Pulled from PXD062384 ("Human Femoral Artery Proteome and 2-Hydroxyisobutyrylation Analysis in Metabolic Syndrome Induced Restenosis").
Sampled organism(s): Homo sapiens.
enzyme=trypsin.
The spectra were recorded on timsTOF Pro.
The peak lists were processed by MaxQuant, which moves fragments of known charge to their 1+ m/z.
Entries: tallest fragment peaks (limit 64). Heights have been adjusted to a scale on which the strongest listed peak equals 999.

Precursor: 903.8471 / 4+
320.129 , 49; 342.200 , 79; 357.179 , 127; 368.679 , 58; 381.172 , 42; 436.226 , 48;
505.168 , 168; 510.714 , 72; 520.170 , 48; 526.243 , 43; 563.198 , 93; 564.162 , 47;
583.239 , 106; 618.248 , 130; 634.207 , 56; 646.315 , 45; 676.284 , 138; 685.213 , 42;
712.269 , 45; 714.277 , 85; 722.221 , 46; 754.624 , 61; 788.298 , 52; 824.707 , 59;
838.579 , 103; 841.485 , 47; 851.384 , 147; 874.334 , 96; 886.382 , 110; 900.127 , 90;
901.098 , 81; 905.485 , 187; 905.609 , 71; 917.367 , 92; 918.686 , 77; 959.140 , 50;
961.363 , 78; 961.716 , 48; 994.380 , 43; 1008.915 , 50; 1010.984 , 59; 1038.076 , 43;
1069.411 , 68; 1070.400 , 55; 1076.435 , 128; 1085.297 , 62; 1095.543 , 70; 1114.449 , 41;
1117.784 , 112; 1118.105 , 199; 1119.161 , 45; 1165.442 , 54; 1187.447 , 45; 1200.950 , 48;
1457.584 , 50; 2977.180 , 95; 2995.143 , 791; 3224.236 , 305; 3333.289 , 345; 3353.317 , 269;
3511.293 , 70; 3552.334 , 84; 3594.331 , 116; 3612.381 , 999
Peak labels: 357.179 is QDI internal | 368.679 is y6 2+ | 436.226 is y4 | 505.168 is b4 | 510.714 is y8-NH3 2+ | 520.170 is EC(+57.02)ET internal | 618.248 is b5 | 714.277 is b6-H2O | 838.579 is y26 4+ | 851.384 is y7 | 1069.411 is b17-H2O 2+ | 1117.784 is y26 3+ | 1457.584 is y11 | 2995.143 is y23 | 3333.289 is y26-H2O | 3511.293 is y27
Top candidate: TC(+57.02)QDINEC(+57.02)ETTNEC(+57.02)REDEMC(+57.02)WN(+0.98)YHGGFR (prob. 90%)
PTMs: carbamidomethylation on C2, carbamidomethylation on C8, carbamidomethylation on C14, carbamidomethylation on C20 and deamidation on N22
Monoisotopic mass: 3611.3541 Da
Matched intensity: 33%
Bond coverage: 8 of 27
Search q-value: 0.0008
Order taken from the database: Q3-D4, N6-D17, E18-W21, Y23-H24, G25-R28